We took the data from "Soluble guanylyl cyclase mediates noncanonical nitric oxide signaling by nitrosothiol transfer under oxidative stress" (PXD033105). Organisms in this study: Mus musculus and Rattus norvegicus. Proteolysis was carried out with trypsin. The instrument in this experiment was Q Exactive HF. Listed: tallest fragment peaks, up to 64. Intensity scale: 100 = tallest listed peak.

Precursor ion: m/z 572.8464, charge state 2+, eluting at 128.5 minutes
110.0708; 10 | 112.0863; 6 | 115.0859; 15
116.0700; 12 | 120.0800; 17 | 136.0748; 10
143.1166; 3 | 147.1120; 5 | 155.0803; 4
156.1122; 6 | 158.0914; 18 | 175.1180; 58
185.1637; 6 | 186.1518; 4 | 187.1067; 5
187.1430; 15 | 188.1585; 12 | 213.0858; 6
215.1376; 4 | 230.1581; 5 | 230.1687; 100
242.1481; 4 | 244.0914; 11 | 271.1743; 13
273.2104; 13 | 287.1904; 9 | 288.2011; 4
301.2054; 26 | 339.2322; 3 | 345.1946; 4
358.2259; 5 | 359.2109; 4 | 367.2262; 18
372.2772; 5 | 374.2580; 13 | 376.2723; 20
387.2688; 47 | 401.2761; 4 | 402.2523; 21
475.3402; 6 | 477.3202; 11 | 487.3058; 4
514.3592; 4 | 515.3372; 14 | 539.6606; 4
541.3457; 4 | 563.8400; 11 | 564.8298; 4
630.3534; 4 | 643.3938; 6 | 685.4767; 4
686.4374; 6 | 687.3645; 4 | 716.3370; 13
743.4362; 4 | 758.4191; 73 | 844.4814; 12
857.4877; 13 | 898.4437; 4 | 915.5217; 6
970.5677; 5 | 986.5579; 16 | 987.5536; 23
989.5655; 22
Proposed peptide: [TMT6plex]-ATIQDVLR (confidence 50%); else [TMT6plex]-ATLQDVIR (confidence 50%)
Peak assignments, assuming the first:
112.0863,imm. R-NH3
158.0914,y(1)-NH3
175.1180,y(1)
187.1430,int(TI-CO)
215.1376,int(TI)
230.1687,intact tag
242.1481,int(IQ)
244.0914,int(QD)
271.1743,y(2)-NH3
273.2104,a(1)
288.2011,y(2)
301.2054,b(1)
374.2580,a(2)
387.2688,y(3)
402.2523,b(2)
515.3372,b(3)
563.8400,precursor-H2O++
630.3534,y(5)
643.3938,b(4)
743.4362,y(6)
758.4191,b(5)
844.4814,y(7)
857.4877,b(6)
970.5677,b(7)